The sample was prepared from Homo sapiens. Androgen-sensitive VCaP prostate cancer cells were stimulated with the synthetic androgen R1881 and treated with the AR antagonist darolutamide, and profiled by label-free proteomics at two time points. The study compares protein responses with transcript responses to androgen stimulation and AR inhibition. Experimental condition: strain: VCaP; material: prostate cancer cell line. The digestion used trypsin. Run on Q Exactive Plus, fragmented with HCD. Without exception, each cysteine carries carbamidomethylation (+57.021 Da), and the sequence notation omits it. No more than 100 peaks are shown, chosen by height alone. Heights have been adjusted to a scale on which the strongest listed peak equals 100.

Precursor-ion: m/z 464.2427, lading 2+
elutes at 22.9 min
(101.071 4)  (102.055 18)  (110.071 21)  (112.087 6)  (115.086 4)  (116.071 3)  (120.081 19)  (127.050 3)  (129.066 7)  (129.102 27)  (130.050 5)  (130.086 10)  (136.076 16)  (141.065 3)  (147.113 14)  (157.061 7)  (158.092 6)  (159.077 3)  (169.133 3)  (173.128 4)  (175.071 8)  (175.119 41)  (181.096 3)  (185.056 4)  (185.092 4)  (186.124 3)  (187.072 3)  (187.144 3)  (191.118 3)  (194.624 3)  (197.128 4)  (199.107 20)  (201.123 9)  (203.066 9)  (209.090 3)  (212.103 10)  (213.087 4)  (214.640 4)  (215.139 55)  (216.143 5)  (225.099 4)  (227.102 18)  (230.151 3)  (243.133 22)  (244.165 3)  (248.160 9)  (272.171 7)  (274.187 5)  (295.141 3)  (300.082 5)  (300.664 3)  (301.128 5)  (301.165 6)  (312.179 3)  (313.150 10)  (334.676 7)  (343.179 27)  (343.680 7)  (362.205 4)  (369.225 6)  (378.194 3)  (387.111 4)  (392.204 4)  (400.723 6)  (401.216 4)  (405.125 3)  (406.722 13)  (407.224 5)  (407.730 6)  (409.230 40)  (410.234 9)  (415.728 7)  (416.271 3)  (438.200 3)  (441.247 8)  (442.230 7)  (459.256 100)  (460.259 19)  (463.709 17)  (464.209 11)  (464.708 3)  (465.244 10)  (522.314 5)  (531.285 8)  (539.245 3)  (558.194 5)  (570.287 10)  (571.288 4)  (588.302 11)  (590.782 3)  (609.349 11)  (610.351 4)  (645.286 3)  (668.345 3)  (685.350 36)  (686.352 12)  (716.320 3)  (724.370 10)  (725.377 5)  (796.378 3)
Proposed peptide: LEPEPNTK
Certainty: secure
Modifications: none; Molecular formula: C40H66N10O15; Monoisotopic mass: 926.4709 Da; Precursor error: -0.1 ppm; Share of listed intensity explained: 45%; Bond coverage: 6 of 7; Source protein: Syntaxin-18 (STX18, Q9P2W9); Organism: Homo sapiens; Measured neutral mass: 926.471 Da
Peak labels:
Imm-E: 102.055
y1-H2O: 129.102
y1-NH3: 130.086
y1: 147.113
a2: 215.139
a2+i: 216.143
y2-H2O: 230.151
b2: 243.133
y2: 248.160
int(PNT-H2O): 295.141
int(PNT): 313.150
y6(2+): 343.179
y6(2+)+i: 343.680
y3: 362.205
int(PEPN): 438.200
y4-H2O: 441.247
y4-NH3: 442.230
y4: 459.256
y4+i: 460.259
int(PEPNT): 539.245
y5-H2O: 570.287
y5-H2O+i: 571.288
y5: 588.302
y6: 685.350
y6+i: 686.352
y7-H2O: 796.378
Probably co-isolated: NSDSLPHR, 2+, precursor 463.23. Ions: y1 175.119, y2 312.179, y3 409.230, y4 522.314, y5 609.349, y6 724.370